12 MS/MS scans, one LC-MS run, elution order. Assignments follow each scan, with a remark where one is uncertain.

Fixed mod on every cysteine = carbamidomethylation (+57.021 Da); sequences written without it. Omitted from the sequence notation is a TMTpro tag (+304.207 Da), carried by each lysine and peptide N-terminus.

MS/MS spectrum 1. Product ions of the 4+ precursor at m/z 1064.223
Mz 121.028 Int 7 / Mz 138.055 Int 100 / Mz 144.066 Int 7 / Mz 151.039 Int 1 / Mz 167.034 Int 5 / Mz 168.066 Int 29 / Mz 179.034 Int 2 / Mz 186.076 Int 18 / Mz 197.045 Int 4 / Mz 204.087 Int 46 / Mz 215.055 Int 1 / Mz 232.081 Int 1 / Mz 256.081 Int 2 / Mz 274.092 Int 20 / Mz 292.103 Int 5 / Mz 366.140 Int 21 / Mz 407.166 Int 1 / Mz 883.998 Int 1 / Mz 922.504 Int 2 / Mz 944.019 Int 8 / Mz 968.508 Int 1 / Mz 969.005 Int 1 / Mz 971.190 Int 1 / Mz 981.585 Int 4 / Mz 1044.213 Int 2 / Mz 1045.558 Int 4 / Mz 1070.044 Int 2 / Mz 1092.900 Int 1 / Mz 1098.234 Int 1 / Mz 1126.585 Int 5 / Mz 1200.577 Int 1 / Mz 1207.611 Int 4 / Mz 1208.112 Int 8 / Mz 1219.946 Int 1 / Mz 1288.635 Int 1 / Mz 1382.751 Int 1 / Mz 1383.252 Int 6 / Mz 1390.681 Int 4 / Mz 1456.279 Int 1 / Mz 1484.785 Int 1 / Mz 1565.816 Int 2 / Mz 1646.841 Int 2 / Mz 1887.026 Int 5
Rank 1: unknown

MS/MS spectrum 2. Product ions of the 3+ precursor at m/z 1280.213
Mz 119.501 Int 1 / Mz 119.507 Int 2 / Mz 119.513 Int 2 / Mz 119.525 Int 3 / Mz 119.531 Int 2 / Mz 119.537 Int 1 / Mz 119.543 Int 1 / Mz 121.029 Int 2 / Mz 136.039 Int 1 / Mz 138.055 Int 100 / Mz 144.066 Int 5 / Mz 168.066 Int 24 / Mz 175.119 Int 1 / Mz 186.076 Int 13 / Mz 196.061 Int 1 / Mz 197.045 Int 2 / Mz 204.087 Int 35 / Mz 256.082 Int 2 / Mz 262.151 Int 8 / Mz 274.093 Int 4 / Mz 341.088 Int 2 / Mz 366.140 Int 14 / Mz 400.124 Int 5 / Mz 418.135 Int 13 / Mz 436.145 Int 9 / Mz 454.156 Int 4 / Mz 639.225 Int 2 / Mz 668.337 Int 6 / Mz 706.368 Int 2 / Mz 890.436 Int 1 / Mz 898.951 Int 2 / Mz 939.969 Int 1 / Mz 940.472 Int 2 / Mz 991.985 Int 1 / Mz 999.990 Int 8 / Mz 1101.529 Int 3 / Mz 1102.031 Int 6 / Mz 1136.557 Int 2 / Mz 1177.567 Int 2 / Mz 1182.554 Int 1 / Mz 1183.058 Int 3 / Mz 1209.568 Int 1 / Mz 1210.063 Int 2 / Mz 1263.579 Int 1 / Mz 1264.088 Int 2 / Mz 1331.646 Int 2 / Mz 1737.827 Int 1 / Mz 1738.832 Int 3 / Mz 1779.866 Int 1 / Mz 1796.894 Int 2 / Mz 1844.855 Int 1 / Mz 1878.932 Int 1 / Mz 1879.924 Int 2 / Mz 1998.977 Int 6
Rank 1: FENQTGFPPPDSR carrying about 2043 Da of N-glycan of unsettled composition, 90%
Fragment assignments: HexNAc fragment at 138.06, HexNAc fragment at 144.07, HexNAc-2H2O at 168.07, y1 at 175.12, HexNAc-H2O at 186.08, HexNAc at 204.09, y2 at 262.15, NeuAc-H2O at 274.09, HexHexNAc at 366.14, y6 at 668.34, Y1++ at 999.99, y10 at 1101.53, Y3++ at 1182.55, Y3++ isotope at 1183.06, Y4++ at 1263.58, Y4++ isotope at 1264.09, Y1 at 1998.98

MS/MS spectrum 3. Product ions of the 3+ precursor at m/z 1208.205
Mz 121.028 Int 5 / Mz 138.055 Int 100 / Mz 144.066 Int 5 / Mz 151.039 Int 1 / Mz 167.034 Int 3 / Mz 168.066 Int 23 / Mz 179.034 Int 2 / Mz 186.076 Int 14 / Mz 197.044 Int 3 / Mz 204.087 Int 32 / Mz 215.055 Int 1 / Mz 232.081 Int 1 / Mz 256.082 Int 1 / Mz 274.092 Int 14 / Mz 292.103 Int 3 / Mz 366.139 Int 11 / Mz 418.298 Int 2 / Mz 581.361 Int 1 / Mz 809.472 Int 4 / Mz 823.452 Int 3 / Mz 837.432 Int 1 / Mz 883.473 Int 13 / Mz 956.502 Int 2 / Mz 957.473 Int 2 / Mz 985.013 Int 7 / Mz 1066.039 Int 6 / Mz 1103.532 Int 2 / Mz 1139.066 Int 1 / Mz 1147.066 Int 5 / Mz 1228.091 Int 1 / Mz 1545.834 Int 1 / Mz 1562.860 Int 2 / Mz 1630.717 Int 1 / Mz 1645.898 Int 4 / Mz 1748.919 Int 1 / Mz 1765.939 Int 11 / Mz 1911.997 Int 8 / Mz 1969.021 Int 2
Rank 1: LYLDHNN(HexNAc4Hex5Fuc1NeuAc1)LTR, 90%
Formula: C142[13C]7H241N23[15N]2O77 | Intensity explained: 89% | Protein: Fibromodulin (FMOD, Q06828)
Fragment assignments: HexNAc fragment at 138.06, HexNAc fragment at 144.07, HexNAc-2H2O at 168.07, HexNAc-H2O at 186.08, HexNAc at 204.09, NeuAc-H2O at 274.09, NeuAc at 292.10, HexHexNAc at 366.14, b1 at 418.30, b2 at 581.36, b4 at 809.47, Y1++ at 883.47, Y1+Fuc++ at 956.50, Y2++ at 985.01, Y3++ at 1066.04, Y4++ at 1147.07, Y5++ at 1228.09, Y0 at 1562.86, Y1 at 1765.94, Y1+Fuc at 1912.00, Y2 at 1969.02

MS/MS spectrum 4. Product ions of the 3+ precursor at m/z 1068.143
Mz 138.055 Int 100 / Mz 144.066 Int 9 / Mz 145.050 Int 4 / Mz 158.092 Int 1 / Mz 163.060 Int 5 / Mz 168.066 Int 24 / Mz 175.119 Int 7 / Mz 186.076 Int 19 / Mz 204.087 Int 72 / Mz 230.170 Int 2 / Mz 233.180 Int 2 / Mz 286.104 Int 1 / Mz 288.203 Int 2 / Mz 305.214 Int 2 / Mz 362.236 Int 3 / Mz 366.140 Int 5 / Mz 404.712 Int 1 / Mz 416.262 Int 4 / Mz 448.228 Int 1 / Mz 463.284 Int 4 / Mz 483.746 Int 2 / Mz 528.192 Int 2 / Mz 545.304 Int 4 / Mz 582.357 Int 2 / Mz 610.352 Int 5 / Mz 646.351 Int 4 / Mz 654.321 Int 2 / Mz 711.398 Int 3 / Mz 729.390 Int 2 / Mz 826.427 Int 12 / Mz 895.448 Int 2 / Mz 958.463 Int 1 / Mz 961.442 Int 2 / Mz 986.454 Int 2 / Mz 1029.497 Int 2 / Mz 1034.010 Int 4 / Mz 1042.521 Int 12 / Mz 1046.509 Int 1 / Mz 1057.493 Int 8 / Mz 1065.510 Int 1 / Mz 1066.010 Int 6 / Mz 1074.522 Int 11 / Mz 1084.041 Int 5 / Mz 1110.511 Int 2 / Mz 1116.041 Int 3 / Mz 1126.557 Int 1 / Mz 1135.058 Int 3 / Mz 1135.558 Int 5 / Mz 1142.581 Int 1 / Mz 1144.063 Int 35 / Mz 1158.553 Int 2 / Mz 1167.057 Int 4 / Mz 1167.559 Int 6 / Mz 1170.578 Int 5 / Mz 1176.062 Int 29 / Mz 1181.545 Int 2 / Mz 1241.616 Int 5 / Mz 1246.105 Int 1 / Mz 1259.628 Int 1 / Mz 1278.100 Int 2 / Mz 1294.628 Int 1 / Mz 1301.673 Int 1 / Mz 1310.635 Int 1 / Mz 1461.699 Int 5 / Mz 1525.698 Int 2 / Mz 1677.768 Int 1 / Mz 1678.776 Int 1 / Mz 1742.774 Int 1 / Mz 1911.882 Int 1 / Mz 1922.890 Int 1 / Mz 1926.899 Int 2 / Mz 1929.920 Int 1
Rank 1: no confident match

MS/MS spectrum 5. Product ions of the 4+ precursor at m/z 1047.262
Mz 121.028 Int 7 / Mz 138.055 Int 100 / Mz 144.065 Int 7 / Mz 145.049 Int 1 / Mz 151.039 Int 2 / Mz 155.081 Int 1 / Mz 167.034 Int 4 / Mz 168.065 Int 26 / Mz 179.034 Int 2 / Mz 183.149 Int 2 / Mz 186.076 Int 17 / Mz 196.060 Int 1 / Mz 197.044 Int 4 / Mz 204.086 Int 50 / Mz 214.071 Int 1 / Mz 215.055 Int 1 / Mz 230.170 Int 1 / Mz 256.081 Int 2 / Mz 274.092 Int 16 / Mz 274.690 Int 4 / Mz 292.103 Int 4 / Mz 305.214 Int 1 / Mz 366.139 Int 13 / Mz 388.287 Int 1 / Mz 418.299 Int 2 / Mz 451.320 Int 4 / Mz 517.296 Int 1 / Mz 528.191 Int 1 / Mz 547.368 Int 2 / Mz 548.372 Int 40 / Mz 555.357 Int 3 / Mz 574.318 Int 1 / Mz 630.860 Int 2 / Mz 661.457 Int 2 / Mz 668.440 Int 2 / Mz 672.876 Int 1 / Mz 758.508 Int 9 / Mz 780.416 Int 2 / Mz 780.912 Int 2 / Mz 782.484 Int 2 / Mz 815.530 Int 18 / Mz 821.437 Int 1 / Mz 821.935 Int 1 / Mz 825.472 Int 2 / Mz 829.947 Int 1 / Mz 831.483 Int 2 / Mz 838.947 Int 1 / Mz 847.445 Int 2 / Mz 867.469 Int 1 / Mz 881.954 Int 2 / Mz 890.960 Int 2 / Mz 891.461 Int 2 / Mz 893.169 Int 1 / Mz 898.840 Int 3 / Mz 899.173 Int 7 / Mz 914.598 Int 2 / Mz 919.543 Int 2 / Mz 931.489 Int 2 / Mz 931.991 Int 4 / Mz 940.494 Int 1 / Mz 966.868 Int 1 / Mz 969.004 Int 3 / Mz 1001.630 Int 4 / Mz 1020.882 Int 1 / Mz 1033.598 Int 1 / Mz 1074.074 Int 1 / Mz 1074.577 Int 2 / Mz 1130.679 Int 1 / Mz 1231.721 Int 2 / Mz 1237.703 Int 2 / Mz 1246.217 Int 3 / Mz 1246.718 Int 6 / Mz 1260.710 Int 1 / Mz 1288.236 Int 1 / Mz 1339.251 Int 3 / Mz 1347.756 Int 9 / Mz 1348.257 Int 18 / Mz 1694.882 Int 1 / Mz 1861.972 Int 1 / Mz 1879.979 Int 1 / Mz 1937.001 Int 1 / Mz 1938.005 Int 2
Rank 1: LHINHNNLTESVGPLPK, glycosylated (about 1695 Da of glycan, composition uncertain), 90%
Fragment assignments: HexNAc fragment at 138.06, HexNAc fragment at 144.07, int. GP at 155.08, HexNAc-2H2O at 168.07, HexNAc-H2O at 186.08, HexNAc at 204.09, NeuAc-H2O at 274.09, y2++ at 274.69, NeuAc at 292.10, tag ion at 305.21, HexHexNAc at 366.14, b1 at 418.30, y1 at 451.32, b6++ at 517.30, Hex2HexNAc at 528.19, y2 at 548.37, b2 at 555.36, b7++ at 574.32, b8++ at 630.86, y3 at 661.46, b3 at 668.44, b9-NH3++ at 672.88, y4 at 758.51, b11-H2O++ at 780.42, b11-NH3++ at 780.91, b4 at 782.48, y5 at 815.53, b12-H2O++ at 829.95, b13++ at 867.47, Y1+++ at 898.84, Y1+++ isotope at 899.17, y6 at 914.60, b5 at 919.54, y7 at 1001.63, Y4+++ at 1074.58, y8 at 1130.68, y9 at 1231.72, Y0++ at 1246.22, Y0++ isotope at 1246.72, b8 at 1260.71, Y1++ at 1347.76, Y1++ isotope at 1348.26

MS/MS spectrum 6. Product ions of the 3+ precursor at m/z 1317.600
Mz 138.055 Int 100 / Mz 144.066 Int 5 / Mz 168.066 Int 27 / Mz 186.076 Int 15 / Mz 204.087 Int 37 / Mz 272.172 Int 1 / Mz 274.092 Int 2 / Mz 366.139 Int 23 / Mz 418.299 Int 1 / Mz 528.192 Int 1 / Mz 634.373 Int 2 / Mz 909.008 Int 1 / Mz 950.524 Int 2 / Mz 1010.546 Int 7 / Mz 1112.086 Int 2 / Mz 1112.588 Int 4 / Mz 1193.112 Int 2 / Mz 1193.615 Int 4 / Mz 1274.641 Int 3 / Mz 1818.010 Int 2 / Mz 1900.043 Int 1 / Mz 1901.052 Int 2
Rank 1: ITDIENGSLANIPR plus an N-glycan near 2134 Da; its composition is open, 90%
Fragment assignments: HexNAc fragment at 138.06, HexNAc fragment at 144.07, HexNAc-2H2O at 168.07, HexNAc-H2O at 186.08, HexNAc at 204.09, y2 at 272.17, HexHexNAc at 366.14, b1 at 418.30, Hex2HexNAc at 528.19, b3 at 634.37, Y0++ at 909.01, Y1++ at 1010.55, Y2++ at 1112.09, Y2++ isotope at 1112.59, Y3++ at 1193.11, Y3++ isotope at 1193.62

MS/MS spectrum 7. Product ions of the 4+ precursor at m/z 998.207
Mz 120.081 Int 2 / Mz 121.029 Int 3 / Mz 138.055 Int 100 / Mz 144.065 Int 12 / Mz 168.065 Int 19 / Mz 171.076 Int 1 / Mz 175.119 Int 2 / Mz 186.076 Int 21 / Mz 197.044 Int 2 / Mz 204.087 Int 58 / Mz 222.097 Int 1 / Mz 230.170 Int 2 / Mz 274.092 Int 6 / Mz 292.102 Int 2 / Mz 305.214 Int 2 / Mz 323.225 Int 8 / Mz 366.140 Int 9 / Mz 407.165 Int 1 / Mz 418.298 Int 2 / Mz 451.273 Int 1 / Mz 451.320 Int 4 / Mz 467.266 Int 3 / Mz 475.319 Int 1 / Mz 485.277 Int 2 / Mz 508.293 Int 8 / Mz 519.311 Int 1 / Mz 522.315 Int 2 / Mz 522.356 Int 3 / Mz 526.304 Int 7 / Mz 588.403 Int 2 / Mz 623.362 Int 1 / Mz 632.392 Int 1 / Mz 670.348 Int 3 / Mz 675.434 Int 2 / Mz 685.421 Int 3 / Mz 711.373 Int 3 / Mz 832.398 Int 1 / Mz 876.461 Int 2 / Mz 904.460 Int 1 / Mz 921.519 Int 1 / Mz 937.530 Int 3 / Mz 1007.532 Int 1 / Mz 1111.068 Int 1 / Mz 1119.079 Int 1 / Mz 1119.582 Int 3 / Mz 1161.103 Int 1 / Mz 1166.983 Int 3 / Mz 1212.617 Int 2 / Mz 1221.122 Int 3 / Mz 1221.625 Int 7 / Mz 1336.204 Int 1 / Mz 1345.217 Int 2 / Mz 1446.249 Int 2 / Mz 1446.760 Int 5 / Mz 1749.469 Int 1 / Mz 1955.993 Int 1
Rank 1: unidentified

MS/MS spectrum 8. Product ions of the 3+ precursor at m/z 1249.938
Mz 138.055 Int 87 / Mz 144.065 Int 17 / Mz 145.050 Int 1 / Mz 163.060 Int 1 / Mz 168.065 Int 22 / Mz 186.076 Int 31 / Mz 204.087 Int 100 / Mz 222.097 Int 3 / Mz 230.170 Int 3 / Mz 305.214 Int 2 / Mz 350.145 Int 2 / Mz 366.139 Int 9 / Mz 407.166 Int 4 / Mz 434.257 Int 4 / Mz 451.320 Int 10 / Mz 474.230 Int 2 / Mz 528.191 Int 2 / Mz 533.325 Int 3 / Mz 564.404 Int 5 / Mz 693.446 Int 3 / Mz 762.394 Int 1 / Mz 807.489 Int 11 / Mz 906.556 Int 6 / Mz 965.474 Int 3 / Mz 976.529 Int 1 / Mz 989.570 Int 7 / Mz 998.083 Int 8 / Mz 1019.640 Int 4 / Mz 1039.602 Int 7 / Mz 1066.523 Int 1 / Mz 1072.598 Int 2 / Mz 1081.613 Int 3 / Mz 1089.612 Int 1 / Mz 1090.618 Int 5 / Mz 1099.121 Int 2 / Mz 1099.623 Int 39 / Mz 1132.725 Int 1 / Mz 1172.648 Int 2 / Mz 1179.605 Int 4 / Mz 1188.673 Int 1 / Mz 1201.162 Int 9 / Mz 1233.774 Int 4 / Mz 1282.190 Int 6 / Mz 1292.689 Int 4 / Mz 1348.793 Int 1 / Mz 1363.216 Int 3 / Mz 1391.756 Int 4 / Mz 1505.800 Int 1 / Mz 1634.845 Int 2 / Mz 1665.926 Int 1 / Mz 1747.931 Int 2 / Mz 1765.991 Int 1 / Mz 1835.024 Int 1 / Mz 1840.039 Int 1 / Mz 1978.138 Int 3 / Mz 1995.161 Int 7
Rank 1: EVNDTLLVNELK with an N-glycan of about 1753 Da, composition not settled, 90%
Fragment assignments: HexNAc fragment at 138.06, HexNAc fragment at 144.07, HexNAc-2H2O at 168.07, HexNAc-H2O at 186.08, HexNAc at 204.09, tag ion at 305.21, HexHexNAc at 366.14, b1 at 434.26, y1 at 451.32, Hex2HexNAc at 528.19, b2 at 533.33, y2 at 564.40, y3 at 693.45, b4 at 762.39, y4 at 807.49, y5 at 906.56, b6 at 976.53, Y0++ at 998.08, y6 at 1019.64, b7 at 1089.61, Y1++ at 1099.62, y7 at 1132.73, Y1+Fuc++ at 1172.65, b8 at 1188.67, Y2++ at 1201.16, y8 at 1233.77, Y3++ at 1282.19, y9 at 1348.79, Y4++ at 1363.22, Y0 at 1995.16

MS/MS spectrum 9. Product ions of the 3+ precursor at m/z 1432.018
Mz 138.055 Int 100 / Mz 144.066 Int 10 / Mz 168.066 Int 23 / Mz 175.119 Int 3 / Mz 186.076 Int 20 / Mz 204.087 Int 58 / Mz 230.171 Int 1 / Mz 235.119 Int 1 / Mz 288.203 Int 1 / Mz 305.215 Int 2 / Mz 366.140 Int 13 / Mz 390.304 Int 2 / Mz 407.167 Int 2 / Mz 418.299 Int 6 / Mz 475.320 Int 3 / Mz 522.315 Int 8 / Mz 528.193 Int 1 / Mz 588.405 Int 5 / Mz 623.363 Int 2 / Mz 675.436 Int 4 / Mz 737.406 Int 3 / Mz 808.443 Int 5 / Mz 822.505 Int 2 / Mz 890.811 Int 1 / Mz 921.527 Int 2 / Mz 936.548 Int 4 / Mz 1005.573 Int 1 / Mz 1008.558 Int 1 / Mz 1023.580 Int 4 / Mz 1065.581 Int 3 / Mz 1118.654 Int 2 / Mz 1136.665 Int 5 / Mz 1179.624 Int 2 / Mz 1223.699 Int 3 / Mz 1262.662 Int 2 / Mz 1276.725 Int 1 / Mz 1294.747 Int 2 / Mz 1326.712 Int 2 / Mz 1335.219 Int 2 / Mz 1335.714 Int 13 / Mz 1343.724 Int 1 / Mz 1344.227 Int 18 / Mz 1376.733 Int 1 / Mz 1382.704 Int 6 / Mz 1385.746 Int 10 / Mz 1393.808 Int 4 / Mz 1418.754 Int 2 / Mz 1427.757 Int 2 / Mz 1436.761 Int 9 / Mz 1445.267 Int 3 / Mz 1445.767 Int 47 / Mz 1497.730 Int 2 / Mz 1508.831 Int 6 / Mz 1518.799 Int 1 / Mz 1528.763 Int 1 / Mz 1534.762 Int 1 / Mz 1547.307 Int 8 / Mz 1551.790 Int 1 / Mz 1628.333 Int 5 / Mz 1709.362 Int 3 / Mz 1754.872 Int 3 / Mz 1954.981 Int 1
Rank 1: LGLSFNSISAVDN(HexNAc4Hex4Fuc1)GSLANTPHLR, 90%
Formula: C173[13C]7H294N36[15N]2O81 | Intensity explained: 86% | Protein: Decorin (DCN, P07585)
Fragment assignments: HexNAc fragment at 138.06, HexNAc fragment at 144.07, HexNAc-2H2O at 168.07, y1 at 175.12, HexNAc-H2O at 186.08, HexNAc at 204.09, int. PH at 235.12, y2 at 288.20, tag ion at 305.22, HexHexNAc at 366.14, a1 at 390.30, b1 at 418.30, b2 at 475.32, y4 at 522.32, Hex2HexNAc at 528.19, b3 at 588.41, y5 at 623.36, b4 at 675.44, y6 at 737.41, y7 at 808.44, b5 at 822.51, y8 at 921.53, b6 at 936.55, b7-H2O at 1005.57, y9 at 1008.56, b7 at 1023.58, y10 at 1065.58, b8-H2O at 1118.65, b8 at 1136.67, y11 at 1179.62, b9 at 1223.70, b10-H2O at 1276.73, Y0++ at 1344.23, b11 at 1393.81, Y1++ at 1445.77, b12 at 1508.83, Y1+Fuc++ at 1518.80, y15-NH3 at 1534.76, Y2++ at 1547.31, y15 at 1551.79, Y3++ at 1628.33, Y4++ at 1709.36

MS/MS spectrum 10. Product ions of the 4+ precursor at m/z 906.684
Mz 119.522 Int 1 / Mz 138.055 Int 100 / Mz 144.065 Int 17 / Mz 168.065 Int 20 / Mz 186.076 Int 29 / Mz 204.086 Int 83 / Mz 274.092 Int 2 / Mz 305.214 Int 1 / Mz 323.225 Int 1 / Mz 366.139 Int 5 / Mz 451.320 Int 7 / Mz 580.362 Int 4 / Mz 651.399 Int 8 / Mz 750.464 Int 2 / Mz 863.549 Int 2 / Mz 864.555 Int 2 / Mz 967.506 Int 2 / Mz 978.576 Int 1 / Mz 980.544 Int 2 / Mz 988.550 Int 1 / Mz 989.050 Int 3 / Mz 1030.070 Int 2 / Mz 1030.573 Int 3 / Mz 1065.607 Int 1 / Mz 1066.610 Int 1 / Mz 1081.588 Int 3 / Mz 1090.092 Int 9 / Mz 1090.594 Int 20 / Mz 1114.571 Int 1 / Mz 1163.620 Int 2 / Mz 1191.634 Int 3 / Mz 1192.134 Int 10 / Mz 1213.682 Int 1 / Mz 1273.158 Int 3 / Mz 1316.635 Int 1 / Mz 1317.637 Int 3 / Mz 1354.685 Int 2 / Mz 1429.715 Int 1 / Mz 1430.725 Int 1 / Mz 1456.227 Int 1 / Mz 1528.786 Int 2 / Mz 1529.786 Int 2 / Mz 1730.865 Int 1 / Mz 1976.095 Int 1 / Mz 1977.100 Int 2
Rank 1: NMTLFSDLVAEK carrying about 1648 Da of N-glycan of unsettled composition, 90%
Fragment assignments: HexNAc fragment at 138.06, HexNAc fragment at 144.07, HexNAc-2H2O at 168.07, HexNAc-H2O at 186.08, HexNAc at 204.09, tag ion at 305.21, HexHexNAc at 366.14, y1 at 451.32, y2 at 580.36, y3 at 651.40, y4 at 750.46, y5 at 863.55, y5 isotope at 864.56, y6 at 978.58, Y0++ at 988.55, y7 at 1065.61, y7 isotope at 1066.61, Y1++ at 1090.09, Y1++ isotope at 1090.59, Y2++ at 1191.63, Y0 at 1976.10, Y0 isotope at 1977.10

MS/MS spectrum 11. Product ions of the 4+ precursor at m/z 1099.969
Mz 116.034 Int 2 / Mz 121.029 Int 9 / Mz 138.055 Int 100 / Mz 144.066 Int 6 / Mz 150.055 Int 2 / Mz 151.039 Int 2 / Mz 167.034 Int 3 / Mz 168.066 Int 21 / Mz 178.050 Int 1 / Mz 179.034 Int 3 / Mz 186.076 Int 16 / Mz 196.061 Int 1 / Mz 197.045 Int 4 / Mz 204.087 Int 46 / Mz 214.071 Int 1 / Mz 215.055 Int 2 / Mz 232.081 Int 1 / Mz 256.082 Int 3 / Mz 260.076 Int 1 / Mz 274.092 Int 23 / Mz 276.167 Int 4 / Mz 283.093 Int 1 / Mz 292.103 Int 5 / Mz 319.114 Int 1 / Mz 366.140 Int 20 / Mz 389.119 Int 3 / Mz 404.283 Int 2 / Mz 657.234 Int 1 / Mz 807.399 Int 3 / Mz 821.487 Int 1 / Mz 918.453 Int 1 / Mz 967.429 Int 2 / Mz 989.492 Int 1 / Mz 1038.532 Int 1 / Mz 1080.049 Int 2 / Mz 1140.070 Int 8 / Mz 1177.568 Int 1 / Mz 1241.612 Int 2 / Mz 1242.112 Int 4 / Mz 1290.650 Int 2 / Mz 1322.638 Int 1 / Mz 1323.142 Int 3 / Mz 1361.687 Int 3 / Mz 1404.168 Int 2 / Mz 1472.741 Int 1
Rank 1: VCQDCPLLAPLNDTR plus an N-glycan near 2320 Da; its composition is open, taking the precursor as the M+1 isotope peak, 90%
Fragment assignments: HexNAc fragment at 138.06, HexNAc fragment at 144.07, HexNAc-2H2O at 168.07, HexNAc-H2O at 186.08, HexNAc at 204.09, NeuAc-H2O at 274.09, y2 at 276.17, NeuAc at 292.10, HexHexNAc at 366.14, b1 at 404.28, HexHexNAcNeuAc at 657.23, b4 at 807.40, b5 at 967.43, Y0++ at 1038.53, Y1++ at 1140.07, b7 at 1177.57, Y2++ at 1241.61, Y2++ isotope at 1242.11, b8 at 1290.65, Y3++ at 1322.64, Y3++ isotope at 1323.14, b9 at 1361.69

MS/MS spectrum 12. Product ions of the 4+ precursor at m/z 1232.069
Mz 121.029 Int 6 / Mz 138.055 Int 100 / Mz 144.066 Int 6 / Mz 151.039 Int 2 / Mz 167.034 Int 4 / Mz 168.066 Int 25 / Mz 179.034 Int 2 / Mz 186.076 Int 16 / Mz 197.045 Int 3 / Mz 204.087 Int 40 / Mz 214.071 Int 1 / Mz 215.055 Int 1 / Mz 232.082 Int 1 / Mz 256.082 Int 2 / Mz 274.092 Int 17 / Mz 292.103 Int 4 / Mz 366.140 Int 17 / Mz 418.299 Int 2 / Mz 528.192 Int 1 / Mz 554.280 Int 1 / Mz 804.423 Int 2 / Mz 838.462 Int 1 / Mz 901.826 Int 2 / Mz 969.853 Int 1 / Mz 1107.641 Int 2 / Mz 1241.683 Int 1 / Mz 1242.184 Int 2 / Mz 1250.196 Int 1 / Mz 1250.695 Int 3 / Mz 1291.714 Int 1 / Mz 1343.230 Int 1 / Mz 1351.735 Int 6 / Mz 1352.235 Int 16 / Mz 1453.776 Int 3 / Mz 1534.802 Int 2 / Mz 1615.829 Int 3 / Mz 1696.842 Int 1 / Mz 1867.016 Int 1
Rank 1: LGSFEGLVNLTFIHLQHNR with an N-glycan of about 2426 Da, composition not settled, 90%
Fragment assignments: HexNAc fragment at 138.06, HexNAc fragment at 144.07, HexNAc-2H2O at 168.07, HexNAc-H2O at 186.08, HexNAc at 204.09, HexHexNAc at 366.14, b1 at 418.30, Hex2HexNAc at 528.19, y4 at 554.28, y6 at 804.42, b5 at 838.46, b8 at 1107.64, Y0++ at 1250.20, Y1++ at 1351.74, Y1++ isotope at 1352.24

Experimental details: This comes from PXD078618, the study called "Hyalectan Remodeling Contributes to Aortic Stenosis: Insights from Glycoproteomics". Species of origin: Homo sapiens. Conditions of this sample: material: aortic valve leaflet; extract: guanidine HCl extract, glycopeptide enriched (HILIC-Z); multiplexed groups: control valve, noncalcified and calcified regions of diseased valve, pooled reference. Enzyme used for proteolysis: trypsin. MS2 spectra: HCD, acquired on Orbitrap Ascend.